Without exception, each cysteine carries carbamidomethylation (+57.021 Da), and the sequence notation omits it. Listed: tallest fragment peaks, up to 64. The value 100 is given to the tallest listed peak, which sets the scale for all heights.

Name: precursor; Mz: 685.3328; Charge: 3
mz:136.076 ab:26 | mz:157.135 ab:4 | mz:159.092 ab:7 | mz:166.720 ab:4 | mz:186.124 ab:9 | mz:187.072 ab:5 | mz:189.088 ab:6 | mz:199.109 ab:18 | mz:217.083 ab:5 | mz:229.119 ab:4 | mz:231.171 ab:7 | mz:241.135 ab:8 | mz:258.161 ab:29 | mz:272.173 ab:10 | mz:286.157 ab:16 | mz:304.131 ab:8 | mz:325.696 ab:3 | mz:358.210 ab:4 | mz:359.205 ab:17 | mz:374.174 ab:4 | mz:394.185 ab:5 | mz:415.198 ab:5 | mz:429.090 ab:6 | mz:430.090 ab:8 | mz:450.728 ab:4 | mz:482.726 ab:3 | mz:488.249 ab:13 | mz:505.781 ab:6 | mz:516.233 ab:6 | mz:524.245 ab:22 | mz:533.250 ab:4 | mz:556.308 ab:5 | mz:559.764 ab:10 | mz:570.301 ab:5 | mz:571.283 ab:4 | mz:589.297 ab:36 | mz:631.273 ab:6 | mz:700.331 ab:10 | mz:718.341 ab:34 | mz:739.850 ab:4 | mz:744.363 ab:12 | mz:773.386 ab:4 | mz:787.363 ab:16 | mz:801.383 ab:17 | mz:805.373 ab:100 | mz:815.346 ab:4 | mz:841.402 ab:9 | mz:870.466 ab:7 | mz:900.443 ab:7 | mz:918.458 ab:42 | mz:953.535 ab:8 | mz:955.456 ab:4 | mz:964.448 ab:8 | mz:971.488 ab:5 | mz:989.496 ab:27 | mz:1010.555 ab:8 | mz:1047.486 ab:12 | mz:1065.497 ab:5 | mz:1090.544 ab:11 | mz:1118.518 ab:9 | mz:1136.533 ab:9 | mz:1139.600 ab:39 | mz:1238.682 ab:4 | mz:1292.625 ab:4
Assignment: WVESEIGYTALSETESPR
Assignment confidence: confident
Formula: C90H136N22O33; Error: +6.1 ppm; Bonds covered: 14 of 17; Neutral mass: 2052.977 Da; Residues whose order the peaks leave open: W1-V2, S4-E5, P17-R18
Peak assignments: 136.076 imm. Y; 159.092 imm. W; 189.088 internal ES-CO; 217.083 internal ES; 229.119 internal VE; 258.161 a2; 272.173 y2; 286.157 b2; 359.205 y3; 394.185 y7-H2O^2+; 415.198 b3; 450.728 y8-H2O^2+; 488.249 y4; 571.283 y5-H2O; 589.297 y5; 631.273 b5; 700.331 y6-H2O; 718.341 y6; 744.363 b6; 773.386 a7; 787.363 y7-H2O; 801.383 b7; 805.373 y7; 900.443 y8-H2O; 918.458 y8; 964.448 b8; 971.488 y9-H2O; 989.496 y9; 1047.486 b9-H2O; 1065.497 b9; 1090.544 y10; 1118.518 b10-H2O; 1136.533 b10; 1292.625 y12-H2O

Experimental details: The sample was obtained from Homo sapiens. Sample details: clinical group: histologically normal; time: adult; material: liver; extract: basic reversed-phase peptide fractionation; method: basic reversed-phase fractionation, LTQ Orbitrap Velos; fraction: 02. The method of fragmentation was HCD.